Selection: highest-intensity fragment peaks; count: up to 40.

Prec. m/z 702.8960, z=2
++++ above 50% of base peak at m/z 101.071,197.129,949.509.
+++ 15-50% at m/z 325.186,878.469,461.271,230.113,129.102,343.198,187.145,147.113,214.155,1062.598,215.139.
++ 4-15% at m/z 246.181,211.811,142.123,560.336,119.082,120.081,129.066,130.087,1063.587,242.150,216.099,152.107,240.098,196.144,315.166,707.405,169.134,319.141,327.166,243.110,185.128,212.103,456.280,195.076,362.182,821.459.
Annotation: 147.11 y1, 246.18 y2, 461.27 y4, 560.34 y5, 707.41 y6, 821.46 y7, 878.47 y8, 949.51 y9, 1062.60 y10, 215.14 b2, 343.20 b3, 456.28 b4, 129.10 y1-H2O, 130.09 y1-NH3, 197.13 b2-H2O, 325.19 b3-H2O, 187.15 a2, 129.07 internal AG, 185.13 internal LA, 212.10 internal TQ-H2O, 214.16 internal QL-CO, 216.10 internal SQ, 230.11 internal TQ, 242.15 internal QL, 243.11 internal AGN, 315.17 internal VSQ, 319.14 internal GNF, 101.07 Imm-Q, 120.08 Imm-F
Match: LTQLAGNFVSQVK
Estimated probability: 99%
Mods: none
Formula: C63H105N17O19
Monoisotopic mass: 1403.7773 Da
Share of listed intensity explained: 87%
Bonds covered: 10 of 12
Protein match: Phosphocarrier protein HPr (phbH, P23537)
Residues whose order the peaks leave open: L1-T2, S10-Q11

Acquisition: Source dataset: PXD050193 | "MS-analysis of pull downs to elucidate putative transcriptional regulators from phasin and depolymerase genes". The analysed material came from Cupriavidus necator H16. The sample: strain: Re2058/pCB113 (derived from H16); material: promoter pull-down eluate from crude protein extract; medium: mineral salts medium with canola oil and urea; treatment: promoter DNA pull-down. The protease used was trypsin. Source instrument: Q Exactive HF. These are deconvoluted peaks, so an ion of higher charge, the precursor included, can appear at its 1+ m/z.